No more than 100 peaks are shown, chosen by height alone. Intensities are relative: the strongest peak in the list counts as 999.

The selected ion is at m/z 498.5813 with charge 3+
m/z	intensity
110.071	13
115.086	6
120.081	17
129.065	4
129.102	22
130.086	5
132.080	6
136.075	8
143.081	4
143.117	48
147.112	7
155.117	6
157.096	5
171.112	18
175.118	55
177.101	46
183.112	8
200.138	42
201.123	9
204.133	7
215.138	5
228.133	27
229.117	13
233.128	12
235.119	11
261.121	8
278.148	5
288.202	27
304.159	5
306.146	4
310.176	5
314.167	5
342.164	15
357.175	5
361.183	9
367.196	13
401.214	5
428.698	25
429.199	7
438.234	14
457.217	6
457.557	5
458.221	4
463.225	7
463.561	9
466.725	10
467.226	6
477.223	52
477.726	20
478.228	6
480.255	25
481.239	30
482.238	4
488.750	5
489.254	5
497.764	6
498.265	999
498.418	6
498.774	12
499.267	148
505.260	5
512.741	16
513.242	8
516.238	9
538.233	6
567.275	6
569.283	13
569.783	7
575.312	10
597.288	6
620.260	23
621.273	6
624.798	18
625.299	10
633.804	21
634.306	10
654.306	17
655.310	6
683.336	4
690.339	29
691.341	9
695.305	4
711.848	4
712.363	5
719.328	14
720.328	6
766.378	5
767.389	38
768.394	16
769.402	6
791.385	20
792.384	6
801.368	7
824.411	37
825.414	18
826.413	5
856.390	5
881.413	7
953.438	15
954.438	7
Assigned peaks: 175.118 y1 +R, 304.159 y2 +E, 361.183 y3 +G, 620.260 y6 +GSD, 719.328 y7 +V, 856.390 y8 +H, 428.698 y8²⁺, 953.438 y9 +P, 477.223 y9²⁺, 512.741 y10²⁺ +A, 569.283 y11²⁺ +I, 633.804 y12²⁺ +E, 683.336 y13²⁺ +V, 711.848 y14²⁺ +G, 129.065 b2 +AG, 228.133 b3 +V, 357.175 b4 +E, 567.275 b12²⁺, 624.798 y12-H2O²⁺, 200.138 a3, 314.167 internal-EIA, 110.071 Imm-H, 429.199 y8²⁺+i, 477.726 y9²⁺+i, 478.228 y9²⁺+2i, 513.242 y10²⁺+i, 569.783 y11²⁺+i, 625.299 y12-H2O²⁺+i, 634.306 y12²⁺+i, 720.328 y7+i, 954.438 y9+i
Peptide call: AGVEIAPHVGSDGER (confident)
Modifications: none | Chemical formula: C62H100N20O23 | Calculated mass: 1492.7270 Da | Mass error: -3.3 ppm | Intensity explained: 19% | Backbone bonds with an ion: 12 of 14 | Observed mass: 1492.722 Da

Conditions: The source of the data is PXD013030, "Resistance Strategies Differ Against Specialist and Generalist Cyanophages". The sample: organism: Synechococcus; treatment: cyanophage infection. The protein sample was treated with trypsin for digestion. Instrument: Q Exactive (fragmentation by HCD).